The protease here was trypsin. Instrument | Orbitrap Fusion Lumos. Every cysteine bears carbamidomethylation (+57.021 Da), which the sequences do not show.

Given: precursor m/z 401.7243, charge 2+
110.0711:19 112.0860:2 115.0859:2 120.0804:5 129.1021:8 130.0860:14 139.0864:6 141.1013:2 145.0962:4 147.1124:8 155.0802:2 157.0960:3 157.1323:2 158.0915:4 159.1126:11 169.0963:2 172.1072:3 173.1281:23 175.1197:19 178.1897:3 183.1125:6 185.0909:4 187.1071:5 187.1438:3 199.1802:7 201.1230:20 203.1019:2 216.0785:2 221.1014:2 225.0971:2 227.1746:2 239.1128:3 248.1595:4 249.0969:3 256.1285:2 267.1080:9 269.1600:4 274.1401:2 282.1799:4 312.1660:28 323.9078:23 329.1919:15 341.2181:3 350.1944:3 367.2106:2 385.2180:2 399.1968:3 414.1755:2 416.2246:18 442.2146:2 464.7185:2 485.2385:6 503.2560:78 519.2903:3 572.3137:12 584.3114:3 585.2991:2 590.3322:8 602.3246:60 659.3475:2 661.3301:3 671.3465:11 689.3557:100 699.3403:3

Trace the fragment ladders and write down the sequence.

Taking the precursor at m/z 401.7243 with its charge of 2+, we get a neutral mass of 801.434 Da.

Start at 19.018 (water plus a proton) and follow the y series from the C-terminus:
y1 175.1197: +156.1019 = R
y3 329.1919: +154.0722 = a gap that fits G + P (order open)
y4 416.2246: +87.0327 = S
y5 503.2560: +87.0314 = S
y6 602.3246: +99.0686 = V
y7 689.3557: +87.0311 = S
Whole peptide (MH+) minus the last y ion: 113.09 = L/I

Reading, N- to C-terminus: LSVSS[gap 154.0722]R (unresolved stretches are given as masses). Any L could be I.

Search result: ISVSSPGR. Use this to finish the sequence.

154.0722 = PG (calculated 154.074)
Whole peptide: calculated 801.434 Da, measured 801.434.

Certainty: 0.99
Marked peaks: R-NH3 immonium 112.0860, internal PG 155.0802, internal SP-CO 157.0960, y1-NH3 158.0915, internal SV-CO 159.1126, internal SV-H2O 169.0963, a2 173.1281, y1 175.1197, b2-H2O 183.1125, internal SP 185.0909, internal SV 187.1071, b2 201.1230, internal SVS-H2O 256.1285, internal SVS 274.1401, b3-H2O 282.1799, y3-NH3 312.1660, y3 329.1919, y4-NH3 399.1968, y4 416.2246, y5 503.2560, y6-H2O 584.3114, y6-NH3 585.2991, y6 602.3246, y7-H2O 671.3465, y7 689.3557